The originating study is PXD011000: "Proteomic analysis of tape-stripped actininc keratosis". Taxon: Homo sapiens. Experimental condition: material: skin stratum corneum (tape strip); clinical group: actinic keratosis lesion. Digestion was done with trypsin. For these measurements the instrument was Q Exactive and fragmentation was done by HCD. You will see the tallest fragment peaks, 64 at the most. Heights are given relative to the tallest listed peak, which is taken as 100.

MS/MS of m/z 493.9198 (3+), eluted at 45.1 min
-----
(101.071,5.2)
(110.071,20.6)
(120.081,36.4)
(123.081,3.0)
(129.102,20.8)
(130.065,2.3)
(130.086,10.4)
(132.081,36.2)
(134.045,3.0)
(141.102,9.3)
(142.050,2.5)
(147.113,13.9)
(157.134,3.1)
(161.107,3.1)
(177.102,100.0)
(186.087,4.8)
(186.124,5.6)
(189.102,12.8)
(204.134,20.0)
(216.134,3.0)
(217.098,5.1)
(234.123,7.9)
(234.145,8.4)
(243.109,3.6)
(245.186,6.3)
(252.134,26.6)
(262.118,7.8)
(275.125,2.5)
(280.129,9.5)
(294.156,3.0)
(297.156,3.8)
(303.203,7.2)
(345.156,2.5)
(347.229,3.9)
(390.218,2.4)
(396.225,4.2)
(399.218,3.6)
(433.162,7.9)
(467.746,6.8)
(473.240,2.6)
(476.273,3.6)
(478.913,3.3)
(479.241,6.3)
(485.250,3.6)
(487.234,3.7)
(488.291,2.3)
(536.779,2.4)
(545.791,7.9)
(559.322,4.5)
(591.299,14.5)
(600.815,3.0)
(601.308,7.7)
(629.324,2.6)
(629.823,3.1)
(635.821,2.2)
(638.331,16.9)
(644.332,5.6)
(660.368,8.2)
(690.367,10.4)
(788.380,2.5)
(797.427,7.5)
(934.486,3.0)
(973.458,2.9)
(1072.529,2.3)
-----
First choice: (cam)-FGQGVHHTAGQVGK
Certainty: fairly confident, 85%
Modified residues: carbamidomethylation on the N-terminus
Formula: C64H98N22O19
Matched intensity: 61%
Cleavages seen: 11 of 13
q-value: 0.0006
Protein match: Suprabasin (SBSN, Q6UWP8)
Residues: 278-291
Species: Homo sapiens
Observed mass: 1478.738 Da
Stretches of unproven order: G4-V5, A9-G10
Peak assignments:
-----
(101.071,5.2) (imm(Q))
(110.071,20.6) (imm(H))
(120.081,36.4) (imm(F))
(123.081,3.0) (none)
(129.102,20.8) (y(1)-H2O)
(130.065,2.3) (none)
(130.086,10.4) (y(1)-NH3)
(132.081,36.2) (none)
(134.045,3.0) (none)
(141.102,9.3) (none)
(142.050,2.5) (none)
(147.113,13.9) (y(1))
(157.134,3.1) (none)
(161.107,3.1) (none)
(177.102,100.0) (a(1))
(186.087,4.8) (GQ internal)
(186.124,5.6) (y(2)-H2O)
(189.102,12.8) (none)
(204.134,20.0) (y(2))
(216.134,3.0) (y(4)^2+)
(217.098,5.1) (none)
(234.123,7.9) (a(2))
(234.145,8.4) (none)
(243.109,3.6) (GQG internal)
(245.186,6.3) (none)
(252.134,26.6) (none)
(262.118,7.8) (b(2))
(275.125,2.5) (HH internal)
(280.129,9.5) (none)
(294.156,3.0) (GVH internal)
(297.156,3.8) (none)
(303.203,7.2) (y(3))
(345.156,2.5) (none)
(347.229,3.9) (none)
(390.218,2.4) (none)
(396.225,4.2) (none)
(399.218,3.6) (y(8)^2+)
(433.162,7.9) (none)
(467.746,6.8) (y(9)^2+)
(473.240,2.6) (none)
(476.273,3.6) (none)
(478.913,3.3) (none)
(479.241,6.3) (none)
(485.250,3.6) (none)
(487.234,3.7) (none)
(488.291,2.3) (none)
(536.779,2.4) (none)
(545.791,7.9) (y(11)^2+)
(559.322,4.5) (y(6))
(591.299,14.5) (none)
(600.815,3.0) (y(12)-H2O^2+)
(601.308,7.7) (y(12)-NH3^2+)
(629.324,2.6) (y(13)-H2O^2+)
(629.823,3.1) (y(13)-NH3^2+)
(635.821,2.2) (none)
(638.331,16.9) (y(13)^2+)
(644.332,5.6) (none)
(660.368,8.2) (y(7))
(690.367,10.4) (none)
(788.380,2.5) (none)
(797.427,7.5) (y(8))
(934.486,3.0) (y(9))
(973.458,2.9) (none)
(1072.529,2.3) (none)
-----